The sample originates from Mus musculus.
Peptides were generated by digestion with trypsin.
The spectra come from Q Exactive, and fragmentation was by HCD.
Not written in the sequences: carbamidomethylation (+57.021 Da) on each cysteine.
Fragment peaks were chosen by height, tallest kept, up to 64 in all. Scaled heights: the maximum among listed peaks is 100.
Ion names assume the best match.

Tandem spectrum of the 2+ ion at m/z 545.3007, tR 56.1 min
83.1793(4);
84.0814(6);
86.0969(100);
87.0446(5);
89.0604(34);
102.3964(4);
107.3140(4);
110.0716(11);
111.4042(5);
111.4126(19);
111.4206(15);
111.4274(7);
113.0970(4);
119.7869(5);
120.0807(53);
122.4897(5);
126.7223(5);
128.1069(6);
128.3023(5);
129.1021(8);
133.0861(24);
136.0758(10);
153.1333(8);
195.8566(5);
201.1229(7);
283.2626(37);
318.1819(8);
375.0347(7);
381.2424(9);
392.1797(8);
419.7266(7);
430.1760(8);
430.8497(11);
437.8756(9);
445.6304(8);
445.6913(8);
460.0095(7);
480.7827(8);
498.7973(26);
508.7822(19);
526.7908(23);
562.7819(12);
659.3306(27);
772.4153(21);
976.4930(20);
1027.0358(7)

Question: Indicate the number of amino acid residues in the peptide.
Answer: Residue count: 9.

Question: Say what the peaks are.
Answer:
153.1333,y1+
381.2424,y3+
659.3306,y5+
772.4153,y6+
976.4930,y8+
318.1819,b3+
392.1797,int(LYD)
86.0969,L/I immonium
120.0807,F immonium
136.0758,Y immonium

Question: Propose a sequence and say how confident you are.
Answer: LGFLYDLDK(+6)
ID confidence: 99%

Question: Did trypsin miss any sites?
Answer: No site was missed.

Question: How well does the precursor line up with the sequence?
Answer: Calculation gives m/z 545.2997, hence an error of +1.7 ppm.